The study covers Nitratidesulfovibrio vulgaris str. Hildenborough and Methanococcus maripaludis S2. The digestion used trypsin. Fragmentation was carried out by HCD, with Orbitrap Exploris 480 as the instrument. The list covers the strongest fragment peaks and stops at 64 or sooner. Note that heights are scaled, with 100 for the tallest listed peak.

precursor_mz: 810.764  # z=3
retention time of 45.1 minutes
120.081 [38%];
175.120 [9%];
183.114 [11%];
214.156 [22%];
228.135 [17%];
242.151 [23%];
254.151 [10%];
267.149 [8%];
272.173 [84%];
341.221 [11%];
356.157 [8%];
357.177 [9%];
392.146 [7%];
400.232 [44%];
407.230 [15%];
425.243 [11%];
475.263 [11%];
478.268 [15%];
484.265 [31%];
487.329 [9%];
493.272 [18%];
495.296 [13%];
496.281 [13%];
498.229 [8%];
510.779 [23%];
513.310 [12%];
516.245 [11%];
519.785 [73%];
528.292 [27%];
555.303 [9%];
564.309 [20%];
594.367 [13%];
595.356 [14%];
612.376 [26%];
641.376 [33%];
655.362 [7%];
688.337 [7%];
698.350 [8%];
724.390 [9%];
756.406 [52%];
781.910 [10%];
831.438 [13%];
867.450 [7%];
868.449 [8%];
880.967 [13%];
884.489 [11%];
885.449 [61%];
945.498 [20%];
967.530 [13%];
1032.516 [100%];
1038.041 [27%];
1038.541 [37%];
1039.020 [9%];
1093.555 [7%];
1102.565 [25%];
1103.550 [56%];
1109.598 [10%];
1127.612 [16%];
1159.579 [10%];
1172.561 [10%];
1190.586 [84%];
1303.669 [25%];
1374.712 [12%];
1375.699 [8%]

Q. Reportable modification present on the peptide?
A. Modifications to report: none.

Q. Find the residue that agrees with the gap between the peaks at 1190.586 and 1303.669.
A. The residue matching the gap of 113.083 is leucine or isoleucine (L/I), residue mass 113.084.

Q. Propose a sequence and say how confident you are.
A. QIVTAVGSGATAALSAFEDLQQPR 0.99

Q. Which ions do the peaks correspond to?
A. 175.120: y1+; 272.173: y2+; 400.232: y3+; 528.292: y4+; 641.376: y5+; 756.406: y6+; 885.449: y7+; 1032.516: y8+; 1103.550: y9+; 1190.586: y10+; 1303.669: y11+; 1374.712: y12+; 242.151: b2+; 341.221: b3+; 513.310: b5+; 612.376: b6+; 884.489: b10+; 1127.612: b13+; 425.243: b4-NH3+; 495.296: b5-H2O+; 496.281: b5-NH3+; 594.367: b6-H2O+; 967.530: b11-H2O+; 1109.598: b13-H2O+; 214.156: a2+; 228.135: int(AVG); 357.177: int(DLQ); 392.146: int(FED); 120.081: imm F

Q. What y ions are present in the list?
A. y1, y2, y3, y4, y5, y6, y7, y8, y9, y10, y11 and y12.

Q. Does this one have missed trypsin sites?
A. None.

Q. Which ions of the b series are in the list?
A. b2, b3, b5, b6, b10 and b13.

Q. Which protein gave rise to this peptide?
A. AhpF family protein/thioredoxin reductase (DVU_0283, Q72FD1, Nitratidesulfovibrio vulgaris), residues 631 to 654.